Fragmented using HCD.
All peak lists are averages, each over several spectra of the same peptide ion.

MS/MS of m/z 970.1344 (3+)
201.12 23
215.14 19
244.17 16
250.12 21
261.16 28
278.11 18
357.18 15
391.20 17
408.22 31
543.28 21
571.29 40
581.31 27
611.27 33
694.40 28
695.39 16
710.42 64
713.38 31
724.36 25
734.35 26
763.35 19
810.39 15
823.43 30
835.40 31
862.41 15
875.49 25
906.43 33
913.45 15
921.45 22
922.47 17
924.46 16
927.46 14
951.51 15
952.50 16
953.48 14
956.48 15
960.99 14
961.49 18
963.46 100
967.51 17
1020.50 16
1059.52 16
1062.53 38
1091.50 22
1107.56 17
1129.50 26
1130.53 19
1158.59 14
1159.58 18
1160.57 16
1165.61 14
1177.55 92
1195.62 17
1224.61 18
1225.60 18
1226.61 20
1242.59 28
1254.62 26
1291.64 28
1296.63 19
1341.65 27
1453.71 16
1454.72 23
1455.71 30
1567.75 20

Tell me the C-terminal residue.
K (lysine).

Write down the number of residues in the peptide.
26 residues long.

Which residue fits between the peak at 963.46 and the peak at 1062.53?
Taking the difference yields 99.07, in agreement with valine (V), residue mass 99.07.

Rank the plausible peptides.
GKDIEGIGDEDLVNYIDVGATYYFNK [confident]

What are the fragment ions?
- internal NY-CO, 250.12
- y(2), 261.16
- internal NY, 278.11
- internal EGIG, 357.18
- y(3)-NH3, 391.20
- y(3), 408.22
- b(5), 543.28
- y(4), 571.29
- b(7), 713.38
- y(5), 734.35
- y(6), 835.40
- y(7), 906.43
- y(8), 963.46
- y(9), 1062.53
- b(11), 1129.50
- y(10), 1177.55
- b(12), 1242.59
- b(13), 1341.65
- y(12), 1453.71
- y(12) 13C, 1454.72
- b(14), 1455.71
- y(13), 1567.75

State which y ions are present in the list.
y2, y3, y4, y5, y6, y7, y8, y9, y10, y12 and y13.

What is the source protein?
Outer membrane porin PhoE (phoE, P02932), residues 291 to 316.

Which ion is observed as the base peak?
The peak at m/z 963.46 is assigned to y(8), which represents the last 8 residues (GATYYFNK), charge 1+.

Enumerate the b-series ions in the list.
b5, b7, b11, b12, b13 and b14.